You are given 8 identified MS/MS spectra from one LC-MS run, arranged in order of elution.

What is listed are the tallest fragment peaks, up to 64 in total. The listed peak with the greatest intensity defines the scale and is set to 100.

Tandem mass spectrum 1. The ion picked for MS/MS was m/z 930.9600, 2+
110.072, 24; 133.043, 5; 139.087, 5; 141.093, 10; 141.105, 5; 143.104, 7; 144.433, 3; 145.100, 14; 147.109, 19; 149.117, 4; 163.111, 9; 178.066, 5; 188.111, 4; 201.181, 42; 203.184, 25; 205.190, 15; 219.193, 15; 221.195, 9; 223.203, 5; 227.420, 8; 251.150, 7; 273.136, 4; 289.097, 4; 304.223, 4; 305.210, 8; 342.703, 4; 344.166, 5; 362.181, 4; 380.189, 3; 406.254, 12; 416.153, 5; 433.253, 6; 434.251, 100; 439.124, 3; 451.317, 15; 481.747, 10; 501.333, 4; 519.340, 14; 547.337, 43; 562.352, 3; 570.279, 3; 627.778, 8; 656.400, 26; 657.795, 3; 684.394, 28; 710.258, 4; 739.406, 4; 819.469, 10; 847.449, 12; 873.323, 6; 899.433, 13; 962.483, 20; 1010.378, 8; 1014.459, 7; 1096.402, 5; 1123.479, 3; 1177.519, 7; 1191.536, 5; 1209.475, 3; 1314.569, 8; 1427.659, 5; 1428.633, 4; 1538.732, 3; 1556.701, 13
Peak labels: b1 at 434.251 | b2 at 547.337 | b3 at 684.394 | a3 at 656.400 | H immonium at 110.072 | b5 at 962.483 | y1 at 451.317 | a2 at 519.340 | y4 at 899.433 | b4 at 847.449 | a1 at 406.254 | b5++ at 481.747 | y7 at 1314.569 | tag ion at 305.210 | y6 at 1177.519 | y5 at 1014.459 | internal LH at 251.150 | y8 at 1427.659 | internal HYD at 416.153 | C(cam) immonium at 133.043 | internal C[+57.0215]Q at 289.097 | y3 at 739.406 | y2-NH3 at 562.352 | internal YDC[+57.0215] at 439.124 | y7++ at 657.795
Top hit: [+304.2054]-ELHYDC[+57.0215]C[+57.0215]QK[+304.2054] (confident)
Explained intensity: 56%
Bond coverage: 7 of 8
Order not fixed by the main ion series: C7-Q8

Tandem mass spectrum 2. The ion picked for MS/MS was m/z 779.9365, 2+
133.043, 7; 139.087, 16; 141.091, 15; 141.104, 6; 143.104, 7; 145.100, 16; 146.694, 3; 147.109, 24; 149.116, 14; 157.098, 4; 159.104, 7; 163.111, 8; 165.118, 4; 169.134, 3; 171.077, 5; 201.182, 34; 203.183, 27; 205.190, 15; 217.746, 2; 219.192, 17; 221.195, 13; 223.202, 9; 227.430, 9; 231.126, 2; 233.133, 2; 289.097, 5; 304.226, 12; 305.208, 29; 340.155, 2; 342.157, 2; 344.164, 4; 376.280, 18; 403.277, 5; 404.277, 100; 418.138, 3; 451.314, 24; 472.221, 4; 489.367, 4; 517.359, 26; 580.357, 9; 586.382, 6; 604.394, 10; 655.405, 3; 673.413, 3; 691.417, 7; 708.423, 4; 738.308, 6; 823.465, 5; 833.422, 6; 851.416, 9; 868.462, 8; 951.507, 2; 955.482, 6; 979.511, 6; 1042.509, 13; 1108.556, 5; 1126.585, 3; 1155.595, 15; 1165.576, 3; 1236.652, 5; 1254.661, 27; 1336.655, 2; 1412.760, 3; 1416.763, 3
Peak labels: b1 at 404.277 | tag ion at 305.208 | b2 at 517.359 | y1 at 451.314 | a1 at 376.280 | y7 at 1155.595 | y6 at 1042.509 | b3 at 604.394 | y2 at 580.357 | y4-NH3 at 851.416 | y4 at 868.462 | C(cam) immonium at 133.043 | b4 at 691.417 | y5 at 955.482 | b6 at 979.511 | b3-H2O at 586.382 | b7 at 1108.556 | internal C[+57.0215]Q at 289.097 | a2 at 489.367 | y3 at 708.423 | b4-H2O at 673.413 | internal C[+57.0215]QE at 418.138
Top hit: [+304.2054]-VISSC[+57.0215]QEK[+304.2054] (confident)
Explained intensity: 46%
Bond coverage: 7 of 7
Order not fixed by the main ion series: none

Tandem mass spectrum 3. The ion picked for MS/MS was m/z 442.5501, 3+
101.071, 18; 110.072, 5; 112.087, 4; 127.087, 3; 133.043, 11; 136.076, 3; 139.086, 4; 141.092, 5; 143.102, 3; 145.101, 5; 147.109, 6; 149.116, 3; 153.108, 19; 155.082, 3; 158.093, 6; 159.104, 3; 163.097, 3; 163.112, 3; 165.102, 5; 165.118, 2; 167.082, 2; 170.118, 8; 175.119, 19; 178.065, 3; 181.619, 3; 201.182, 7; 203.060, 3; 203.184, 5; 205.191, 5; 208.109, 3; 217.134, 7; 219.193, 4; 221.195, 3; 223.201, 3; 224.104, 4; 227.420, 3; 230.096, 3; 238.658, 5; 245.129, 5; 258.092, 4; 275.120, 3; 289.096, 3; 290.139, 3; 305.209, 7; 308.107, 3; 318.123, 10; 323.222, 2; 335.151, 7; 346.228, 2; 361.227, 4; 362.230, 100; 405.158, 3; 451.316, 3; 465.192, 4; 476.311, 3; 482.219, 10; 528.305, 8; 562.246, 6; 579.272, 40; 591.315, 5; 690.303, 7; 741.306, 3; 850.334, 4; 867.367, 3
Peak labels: b1 at 362.230 | y4 at 579.272 | y1 at 175.119 | Q immonium at 101.071 | C(cam) immonium at 133.043 | y2-NH3 at 318.123 | y3 at 482.219 | internal PF-CO at 217.134 | y5-NH3 at 690.303 | y2 at 335.151 | y1-NH3 at 158.093 | y4-NH3 at 562.246 | internal PF at 245.129 | y3-NH3 at 465.192 | R-NH3 immonium at 112.087 | y6-NH3 at 850.334 | internal PC[+57.0215] at 258.092 | internal C[+57.0215]Q at 289.096 | y6 at 867.367 | internal FC[+57.0215] at 308.107 | internal PC[+57.0215]-CO at 230.096 | internal PFC[+57.0215] at 405.158 | y4++ at 290.139
Top hit: [+304.2054]-GPC[+57.0215]QPFC[+57.0215]R (confident)
Explained intensity: 61%
Bond coverage: 6 of 7
Order not fixed by the main ion series: C3-Q4

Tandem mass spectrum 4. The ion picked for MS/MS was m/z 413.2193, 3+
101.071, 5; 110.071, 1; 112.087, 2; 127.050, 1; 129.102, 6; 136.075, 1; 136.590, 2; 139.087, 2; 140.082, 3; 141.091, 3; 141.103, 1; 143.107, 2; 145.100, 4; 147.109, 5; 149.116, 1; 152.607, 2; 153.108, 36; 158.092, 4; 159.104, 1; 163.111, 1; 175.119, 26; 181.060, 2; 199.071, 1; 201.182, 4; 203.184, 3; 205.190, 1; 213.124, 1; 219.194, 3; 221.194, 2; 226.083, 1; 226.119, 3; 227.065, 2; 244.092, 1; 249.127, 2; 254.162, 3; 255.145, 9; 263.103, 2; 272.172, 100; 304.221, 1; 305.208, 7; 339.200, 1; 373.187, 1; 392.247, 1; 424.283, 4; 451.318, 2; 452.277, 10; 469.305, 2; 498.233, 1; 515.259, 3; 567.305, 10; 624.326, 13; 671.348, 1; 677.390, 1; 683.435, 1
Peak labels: y2 at 272.172 | y1 at 175.119 | b3 at 624.326 | b2 at 567.305 | b1 at 452.277 | y2-NH3 at 255.145 | Q immonium at 101.071 | a1 at 424.283 | y1-NH3 at 158.092 | y4 at 515.259 | y2-H2O at 254.162 | y2++ at 136.590 | R-NH3 immonium at 112.087 | y4-H2O++ at 249.127 | y6 at 671.348 | y4-NH3 at 498.233 | internal QD at 244.092
Top hit: [+304.2054]-FDGVQDPR (confident)
Explained intensity: 63%
Bond coverage: 6 of 7
Order not fixed by the main ion series: Q5-D6

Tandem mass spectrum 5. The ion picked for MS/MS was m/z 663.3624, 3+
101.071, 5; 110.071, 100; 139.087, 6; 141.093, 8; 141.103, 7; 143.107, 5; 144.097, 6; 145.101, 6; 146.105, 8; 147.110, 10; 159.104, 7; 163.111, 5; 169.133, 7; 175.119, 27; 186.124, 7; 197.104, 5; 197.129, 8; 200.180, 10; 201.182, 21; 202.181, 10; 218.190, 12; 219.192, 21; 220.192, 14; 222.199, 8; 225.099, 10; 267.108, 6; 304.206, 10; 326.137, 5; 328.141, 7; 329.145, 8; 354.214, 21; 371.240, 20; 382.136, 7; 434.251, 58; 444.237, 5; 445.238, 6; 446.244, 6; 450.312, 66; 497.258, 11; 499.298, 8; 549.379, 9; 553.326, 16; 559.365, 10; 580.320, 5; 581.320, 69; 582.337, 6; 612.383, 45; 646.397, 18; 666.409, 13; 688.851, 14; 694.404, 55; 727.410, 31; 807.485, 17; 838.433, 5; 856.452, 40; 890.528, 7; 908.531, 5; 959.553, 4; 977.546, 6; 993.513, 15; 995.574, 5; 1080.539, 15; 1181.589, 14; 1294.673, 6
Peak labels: H immonium at 110.071 | b2 at 581.320 | b1 at 434.251 | b3 at 694.404 | y5 at 612.383 | y7 at 856.452 | y6 at 727.410 | y1 at 175.119 | y3-NH3 at 354.214 | y3 at 371.240 | b4 at 807.485 | a2 at 553.326 | y9 at 1080.539 | y8 at 993.513 | y10 at 1181.589 | b9++ at 688.851 | a3 at 666.409 | y8++ at 497.258 | internal SH at 225.099 | internal PV at 197.129 | y4 at 499.298 | b5-H2O at 890.528 | internal PV-CO at 169.133 | internal HED at 382.136 | y3++ at 186.124 | y11 at 1294.673 | internal HE at 267.108 | internal SH-CO at 197.104 | y7-H2O at 838.433 | b6 at 995.574 | b5 at 908.531 | Q immonium at 101.071
Top hit: [+304.2054]-EFLLTSHEDLQPVR (confident)
Explained intensity: 67%
Bond coverage: 12 of 13
Order not fixed by the main ion series: P12-V13

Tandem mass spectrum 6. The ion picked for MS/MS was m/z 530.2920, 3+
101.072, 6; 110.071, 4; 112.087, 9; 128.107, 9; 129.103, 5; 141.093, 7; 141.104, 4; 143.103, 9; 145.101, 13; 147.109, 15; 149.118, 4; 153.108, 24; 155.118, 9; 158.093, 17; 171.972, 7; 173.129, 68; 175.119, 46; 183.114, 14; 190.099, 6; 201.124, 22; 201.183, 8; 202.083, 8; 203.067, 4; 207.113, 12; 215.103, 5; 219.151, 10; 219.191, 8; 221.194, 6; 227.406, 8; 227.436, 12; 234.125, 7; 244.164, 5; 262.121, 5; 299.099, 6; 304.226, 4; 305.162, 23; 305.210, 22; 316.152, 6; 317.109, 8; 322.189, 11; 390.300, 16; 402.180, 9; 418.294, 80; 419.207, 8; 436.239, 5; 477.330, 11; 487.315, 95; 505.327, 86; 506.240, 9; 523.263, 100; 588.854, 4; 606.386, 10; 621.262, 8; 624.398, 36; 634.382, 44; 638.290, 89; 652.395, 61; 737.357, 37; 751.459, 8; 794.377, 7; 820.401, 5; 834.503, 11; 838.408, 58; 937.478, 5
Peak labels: y4 at 523.263 | b2-H2O at 487.315 | y5 at 638.290 | b2 at 505.327 | b1 at 418.294 | internal VT-CO at 173.129 | b3 at 652.395 | y7 at 838.408 | y1 at 175.119 | b3-H2O at 634.382 | y6 at 737.357 | a3 at 624.398 | y2-NH3 at 305.162 | tag ion at 305.210 | internal VT at 201.124 | y1-NH3 at 158.093 | a1 at 390.300 | internal VT-H2O at 183.114 | a2 at 477.330 | y2 at 322.189 | b5-H2O at 834.503 | R-NH3 immonium at 112.087 | y4-NH3 at 506.240 | b4 at 751.459 | y5-NH3 at 621.262 | internal DSN at 317.109 | internal SN at 202.083 | y3-NH3 at 419.207 | internal NF-CO at 234.125 | internal DSN-H2O at 299.099 | internal TVD at 316.152 | internal VD at 215.103 | y3 at 436.239 | internal NF at 262.121 | y8 at 937.478 | y7-H2O at 820.401 | internal DS at 203.067
Top hit: [+304.2054]-LSFVTVDSNFR (confident)
Explained intensity: 82%
Bond coverage: 10 of 10
Order not fixed by the main ion series: none

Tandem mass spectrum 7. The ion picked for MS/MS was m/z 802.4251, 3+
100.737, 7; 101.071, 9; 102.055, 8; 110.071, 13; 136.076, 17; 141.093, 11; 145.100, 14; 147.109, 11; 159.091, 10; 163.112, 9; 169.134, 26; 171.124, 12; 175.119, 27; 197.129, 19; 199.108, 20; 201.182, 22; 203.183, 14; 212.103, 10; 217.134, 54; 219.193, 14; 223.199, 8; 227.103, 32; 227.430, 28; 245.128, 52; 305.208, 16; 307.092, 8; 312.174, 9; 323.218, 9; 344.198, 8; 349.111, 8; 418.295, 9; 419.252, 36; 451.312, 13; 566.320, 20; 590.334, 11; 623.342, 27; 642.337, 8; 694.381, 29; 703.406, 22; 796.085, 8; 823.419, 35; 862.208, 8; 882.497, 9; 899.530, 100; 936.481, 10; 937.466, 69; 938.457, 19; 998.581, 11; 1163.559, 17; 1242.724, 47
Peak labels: y8 at 899.530 | b6 at 937.466 | internal PF-CO at 217.134 | internal PF at 245.128 | y11 at 1242.724 | b1 at 419.252 | b5 at 823.419 | internal PE at 227.103 | b4 at 694.381 | b3 at 623.342 | y1 at 175.119 | internal VP-CO at 169.134 | y6 at 703.406 | b2 at 566.320 | internal PE-CO at 199.108 | internal VP at 197.129 | b8 at 1163.559 | y9 at 998.581 | y5 at 590.334 | internal NP at 212.103 | y8-NH3 at 882.497 | internal PFV at 344.198 | E immonium at 102.055
Top hit: [+304.2054]-NFGAENPEPFVPVLNTTVR (confident)
Explained intensity: 68%
Bond coverage: 12 of 18
From protein: HEAT repeat-containing protein 1 (HEATR1, A0A452FSC8)
Location: 1677-1695
Order not fixed by the main ion series: P7-E8, P9-F10, P12-V13, N15-V18

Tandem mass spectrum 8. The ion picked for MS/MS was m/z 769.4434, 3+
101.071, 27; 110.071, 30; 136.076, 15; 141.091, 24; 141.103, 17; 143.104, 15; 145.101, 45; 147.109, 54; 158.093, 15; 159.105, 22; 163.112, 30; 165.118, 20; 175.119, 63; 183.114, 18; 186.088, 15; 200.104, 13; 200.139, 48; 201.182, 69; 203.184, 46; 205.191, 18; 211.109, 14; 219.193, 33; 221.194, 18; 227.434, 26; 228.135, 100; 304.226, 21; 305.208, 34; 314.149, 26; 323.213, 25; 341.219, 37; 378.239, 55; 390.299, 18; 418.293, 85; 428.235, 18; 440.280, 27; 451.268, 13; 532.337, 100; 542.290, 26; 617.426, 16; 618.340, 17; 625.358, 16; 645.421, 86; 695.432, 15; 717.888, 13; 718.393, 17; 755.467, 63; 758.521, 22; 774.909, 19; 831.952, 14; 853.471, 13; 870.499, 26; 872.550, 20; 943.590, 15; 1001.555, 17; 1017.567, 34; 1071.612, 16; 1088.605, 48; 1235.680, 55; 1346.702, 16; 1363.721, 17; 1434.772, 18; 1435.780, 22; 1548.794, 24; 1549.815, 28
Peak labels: b2 at 532.337 | b3 at 645.421 | b1 at 418.293 | y1 at 175.119 | internal NLL at 341.219 | Q immonium at 101.071 | y13 at 1548.794 | b4 at 758.521 | y13++ at 774.909 | a1 at 390.299 | a3 at 617.426 | y1-NH3 at 158.093
Top hit: [+304.2054]-LNLLTGLLQFPPELMFR (probable)
Explained intensity: 26%
Bond coverage: 5 of 16
Order not fixed by the main ion series: T5-F16

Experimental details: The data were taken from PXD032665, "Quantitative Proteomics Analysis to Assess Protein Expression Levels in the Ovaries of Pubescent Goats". Organism: Capra hircus. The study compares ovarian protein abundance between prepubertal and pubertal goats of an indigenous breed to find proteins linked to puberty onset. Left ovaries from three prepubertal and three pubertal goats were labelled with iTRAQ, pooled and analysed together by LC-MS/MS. Experimental condition: strain: Anhui white goat; material: ovary; itraq mix: prepubertal and pubertal ovaries. Digestion was done with trypsin. Analysis was carried out on Q Exactive HF.